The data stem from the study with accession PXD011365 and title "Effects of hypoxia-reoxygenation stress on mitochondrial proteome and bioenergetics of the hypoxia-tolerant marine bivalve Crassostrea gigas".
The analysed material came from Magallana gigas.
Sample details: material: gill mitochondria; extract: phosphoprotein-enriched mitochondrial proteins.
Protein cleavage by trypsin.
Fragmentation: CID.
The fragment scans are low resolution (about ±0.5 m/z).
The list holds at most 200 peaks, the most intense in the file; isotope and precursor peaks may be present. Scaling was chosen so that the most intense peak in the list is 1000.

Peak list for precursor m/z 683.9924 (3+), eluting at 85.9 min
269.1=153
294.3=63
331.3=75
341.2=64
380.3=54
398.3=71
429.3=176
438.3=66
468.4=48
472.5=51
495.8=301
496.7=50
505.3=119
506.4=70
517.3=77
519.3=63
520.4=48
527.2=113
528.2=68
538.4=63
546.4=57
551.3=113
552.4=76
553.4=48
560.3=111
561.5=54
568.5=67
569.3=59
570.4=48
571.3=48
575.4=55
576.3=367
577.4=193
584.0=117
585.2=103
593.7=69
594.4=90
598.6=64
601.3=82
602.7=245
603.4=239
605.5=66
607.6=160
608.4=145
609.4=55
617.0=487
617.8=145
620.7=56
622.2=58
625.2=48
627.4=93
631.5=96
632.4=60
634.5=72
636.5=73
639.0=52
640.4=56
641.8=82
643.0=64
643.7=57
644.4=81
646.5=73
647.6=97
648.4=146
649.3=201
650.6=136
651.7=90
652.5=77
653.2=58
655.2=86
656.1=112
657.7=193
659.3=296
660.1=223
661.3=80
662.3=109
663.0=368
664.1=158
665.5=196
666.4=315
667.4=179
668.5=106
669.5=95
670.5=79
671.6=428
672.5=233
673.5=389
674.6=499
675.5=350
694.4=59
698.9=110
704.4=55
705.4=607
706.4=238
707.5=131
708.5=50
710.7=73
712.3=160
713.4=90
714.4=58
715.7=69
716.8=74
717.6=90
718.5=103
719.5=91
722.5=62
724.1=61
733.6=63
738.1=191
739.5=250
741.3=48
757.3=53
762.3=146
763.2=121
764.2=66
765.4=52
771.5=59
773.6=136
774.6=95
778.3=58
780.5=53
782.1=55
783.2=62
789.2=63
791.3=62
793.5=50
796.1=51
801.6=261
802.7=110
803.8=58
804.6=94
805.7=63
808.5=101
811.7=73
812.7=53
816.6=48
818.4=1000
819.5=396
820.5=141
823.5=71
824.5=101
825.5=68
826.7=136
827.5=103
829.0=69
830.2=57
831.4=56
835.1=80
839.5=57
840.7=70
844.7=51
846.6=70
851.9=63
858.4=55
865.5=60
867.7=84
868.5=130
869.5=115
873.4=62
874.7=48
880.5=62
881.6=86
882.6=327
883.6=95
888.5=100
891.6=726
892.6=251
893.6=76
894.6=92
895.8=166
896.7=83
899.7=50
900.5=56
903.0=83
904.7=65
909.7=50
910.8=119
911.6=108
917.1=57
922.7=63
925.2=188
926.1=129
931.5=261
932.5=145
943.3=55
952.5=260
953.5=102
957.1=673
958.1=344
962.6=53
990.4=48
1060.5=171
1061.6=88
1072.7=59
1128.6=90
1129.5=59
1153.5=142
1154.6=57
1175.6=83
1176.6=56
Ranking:
1. HMEEGKYDEILEAC(pam)ALK, probability 70%
Observed mass: 2048.955 Da
Assignments:
| m/z | ion |
|---|---|
| 269.1 | b2+ |
| 331.3 | y3+ |
| 495.8 | b8++ |
| 505.3 | y4+ |
| 527.2 | b4+ |
| 560.3 | b9++ |
| 576.3 | y5+ |
| 617.0 | b10++ |
| 673.5 | b11++ |
| 705.4 | y6+ |
| 706.4 | y6+ 13C |
| 712.3 | b6+ |
| 713.4 | b6+ 13C |
| 738.1 | b12++ |
| 773.6 | b13++ |
| 818.4 | y7+ |
| 819.5 | y7+ 13C |
| 891.6 | y15++ |
| 931.5 | y8+ |
| 932.5 | y8+ 13C |
| 952.5 | b16++ |
| 957.1 | y16++ |
| 990.4 | b8+ |
| 1060.5 | y9+ |
| 1061.6 | y9+ 13C |
| 1175.6 | y10+ |
| 1176.6 | y10+ 13C |